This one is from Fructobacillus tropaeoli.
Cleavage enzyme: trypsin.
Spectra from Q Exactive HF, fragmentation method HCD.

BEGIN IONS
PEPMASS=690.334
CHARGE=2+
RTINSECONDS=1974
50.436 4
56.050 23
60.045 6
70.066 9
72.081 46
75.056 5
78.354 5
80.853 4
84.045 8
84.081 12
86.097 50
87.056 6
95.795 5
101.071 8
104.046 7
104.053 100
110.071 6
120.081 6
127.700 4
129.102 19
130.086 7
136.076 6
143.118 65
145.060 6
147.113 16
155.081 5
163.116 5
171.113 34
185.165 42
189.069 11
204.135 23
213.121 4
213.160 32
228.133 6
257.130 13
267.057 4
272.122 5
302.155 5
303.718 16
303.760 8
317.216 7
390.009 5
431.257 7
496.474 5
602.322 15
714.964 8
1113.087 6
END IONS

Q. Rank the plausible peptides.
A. GIMGSGSSTGNNLGK
Chance of being right: 99%
Alternatives: none close

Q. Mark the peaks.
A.
60.045 imm S
84.081 imm K-NH3
86.097 imm L/I
87.056 imm N
104.053 imm M
129.102 y1-H2O
130.086 y1-NH3
143.118 a2
145.060 GS internal
147.113 y1
171.113 b2
189.069 MG internal
204.135 y2
228.133 NL internal
302.155 b3
317.216 y3
431.257 y4
602.322 y6

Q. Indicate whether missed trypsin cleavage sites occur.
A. Missed sites: 0.

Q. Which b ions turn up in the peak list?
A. b2 and b3.

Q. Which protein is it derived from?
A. AlkP superfamily (MdoB) (R53137_KAKDMLNK_01349, A0ABN9YX52), residues 119 to 133.

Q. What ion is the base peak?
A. It is imm M at m/z 104.053: the immonium ion of methionine.